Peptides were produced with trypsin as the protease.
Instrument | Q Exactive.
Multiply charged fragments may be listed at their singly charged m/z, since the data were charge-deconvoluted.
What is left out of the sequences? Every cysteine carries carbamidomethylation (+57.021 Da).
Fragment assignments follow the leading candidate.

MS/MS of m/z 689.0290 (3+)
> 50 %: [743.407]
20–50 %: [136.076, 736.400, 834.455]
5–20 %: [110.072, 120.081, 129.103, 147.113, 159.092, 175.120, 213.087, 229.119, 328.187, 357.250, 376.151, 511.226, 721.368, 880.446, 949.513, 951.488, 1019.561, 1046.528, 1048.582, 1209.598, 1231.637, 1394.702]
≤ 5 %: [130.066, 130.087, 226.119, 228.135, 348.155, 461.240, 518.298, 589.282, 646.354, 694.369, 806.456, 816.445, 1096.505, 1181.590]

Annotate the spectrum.
110.072 → imm H
136.076 → imm Y
175.120 → y1
213.087 → internal PD
226.119 → internal PQ
376.151 → internal PDY
511.226 → b6
518.298 → y4
646.354 → y5
721.368 → b8
743.407 → y6
806.456 → a9
816.445 → b9-H2O
834.455 → b9
1019.561 → y8
1046.528 → b11
1209.598 → b12
1231.637 → y10

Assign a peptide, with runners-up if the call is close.
GAASHSPLLPDYIPQLTER
Assignment confidence: very strong, 99%

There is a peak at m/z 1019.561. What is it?
The ion observed at m/z 1019.561 is y8. It represents the last 8 residues (YIPQLTER), charge 1+.